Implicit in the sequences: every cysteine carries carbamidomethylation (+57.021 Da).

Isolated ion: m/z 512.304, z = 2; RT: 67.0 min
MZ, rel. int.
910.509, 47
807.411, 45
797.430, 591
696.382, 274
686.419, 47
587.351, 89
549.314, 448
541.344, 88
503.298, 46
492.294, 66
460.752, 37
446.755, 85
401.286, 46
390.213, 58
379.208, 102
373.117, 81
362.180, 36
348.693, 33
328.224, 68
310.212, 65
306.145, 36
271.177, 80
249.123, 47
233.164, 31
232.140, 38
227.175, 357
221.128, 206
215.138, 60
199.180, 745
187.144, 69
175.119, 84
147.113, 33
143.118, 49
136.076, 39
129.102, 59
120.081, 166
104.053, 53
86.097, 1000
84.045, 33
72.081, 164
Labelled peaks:
175.119 → y1
232.140 → y2
379.208 → y3
492.294 → y4
549.314 → y5
696.382 → y6
348.693 → y6++
797.430 → y7
910.509 → y8
227.175 → b2
328.224 → b3
362.180 → y3-NH3
390.213 → y7-H2O++
446.755 → y8-H2O++
310.212 → b3-H2O
199.180 → a2
503.298 → p-H2O++
187.144 → internal LT-CO
215.138 → internal LT
221.128 → internal TF-CO
249.123 → internal TF
306.145 → internal TFG
86.097 → immonium L/I
120.081 → immonium F
Candidate sequences:
1. LLTFGIFGR (0.99)
Molecular formula: C50H78N12O11; Monoisotopic mass: 1022.5913 Da; Intensity explained: 83%; Bond coverage: 8 of 8; From protein: CN hydrolase domain-containing protein (PSYICH_LOCUS3041, A0A9P0CLB3); Location: 487-495; Taxon: Psylliodes chrysocephalus; Observed mass: 1022.593 Da

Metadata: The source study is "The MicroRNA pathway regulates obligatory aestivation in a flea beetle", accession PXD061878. Sample: Psylliodes chrysocephalus. The sample: material: whole body, adult females (pool of 4). Enzymatic digestion was performed using trypsin. The instrument in this experiment was Q Exactive; ions were fragmented by HCD.